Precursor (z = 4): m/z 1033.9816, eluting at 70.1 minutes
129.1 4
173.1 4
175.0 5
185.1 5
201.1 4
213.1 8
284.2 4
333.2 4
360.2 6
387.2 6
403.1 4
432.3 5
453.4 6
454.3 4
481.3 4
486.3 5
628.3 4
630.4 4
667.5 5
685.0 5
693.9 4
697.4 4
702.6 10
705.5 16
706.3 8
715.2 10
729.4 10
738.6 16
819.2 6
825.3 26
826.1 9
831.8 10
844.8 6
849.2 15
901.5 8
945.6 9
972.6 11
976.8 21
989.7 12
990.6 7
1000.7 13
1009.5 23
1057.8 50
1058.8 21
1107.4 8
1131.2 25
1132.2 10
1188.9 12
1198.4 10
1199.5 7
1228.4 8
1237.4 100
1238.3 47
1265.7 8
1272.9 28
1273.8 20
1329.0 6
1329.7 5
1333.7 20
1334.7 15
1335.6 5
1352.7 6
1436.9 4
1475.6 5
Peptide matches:
- SDTTVESSHSGSNDAIAPDFPPQMLGTRDDDLSNTVNIK selected as M+1, outside chance
- SDTTVESSHSGSNDAIAPDFPPQMLGTRDDDLSN(+0.98)TVNIK, outside chance
- SDTTVESSHSGSNDAIAPDFPPQMLGTRDDDLSNTVN(+0.98)IK, outside chance
Measured neutral mass: 4131.897 Da (M+1 peak)
Matched peaks, taking the likeliest candidate: 129.1 y(1)-H2O, 175.0 a(2), 185.1 b(2)-H2O, 387.2 b(4)-H2O, 486.3 b(5)-H2O, 702.6 b(14)²⁺, 705.5 y(19)³⁺, 738.6 b(15)²⁺, 825.3 y(22)³⁺, 1057.8 y(19)²⁺, 1131.2 y(20)²⁺, 1188.9 y(21)²⁺, 1228.4 y(22)-H2O²⁺ or b(24)-NH3²⁺, 1237.4 y(22)²⁺, 1272.9 y(23)²⁺, 1475.6 b(15)

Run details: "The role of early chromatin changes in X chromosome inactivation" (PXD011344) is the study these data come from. The sample derives from Mus musculus. Sample conditions: strain: TX1072 female embryonic stem cell line or derived clone; material: embryonic stem cell nuclear extract; extract: anti-FLAG immunoprecipitation, on-bead digest. The proteins had been digested by trypsin. Mass spectrometer Orbitrap Fusion, fragmentation HCD. Low-resolution MS/MS; allow 0.5 m/z on fragment masses.